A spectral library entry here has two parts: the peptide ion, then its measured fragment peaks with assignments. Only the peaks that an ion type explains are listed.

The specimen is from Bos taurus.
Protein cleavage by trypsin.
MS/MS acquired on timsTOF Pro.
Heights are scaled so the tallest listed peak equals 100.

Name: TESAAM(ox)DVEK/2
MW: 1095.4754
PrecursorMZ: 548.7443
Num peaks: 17
203.106 3 a2
231.102 12 b2
258.144 2 y2-H2O
318.131 6 b3
371.157 3 b4-H2O
424.696 6 y8-H2O++
433.699 9 y8++
489.213 5 y9-H2O++
490.253 7 y4
498.219 2 y9++
539.747 25 precursor-H2O++
637.287 13 y5
708.325 34 y6
779.358 24 y7
802.395 21 y8-CH4SO
848.392 2 y8-H2O
866.389 100 y8
Chance of being right: 99%

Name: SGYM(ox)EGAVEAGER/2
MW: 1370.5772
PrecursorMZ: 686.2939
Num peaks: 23
308.128 40 b3
361.184 33 y3
432.218 24 y4
455.160 54 b4
523.740 18 y10-H2O++
532.741 42 y10++
556.203 16 a5
561.265 80 y5
566.196 12 b5-H2O
584.196 28 b5
614.269 72 y11++
641.224 16 b6
654.296 88 precursor-CH4SO++
660.327 30 y6
677.301 30 precursor-H2O++
677.784 13 precursor-NH3++
694.248 9 b7-H2O
712.258 21 b7
731.375 22 y7
788.387 53 y8
793.321 9 b8-H2O
811.329 27 b8
917.431 100 y9
Chance of being right: 99%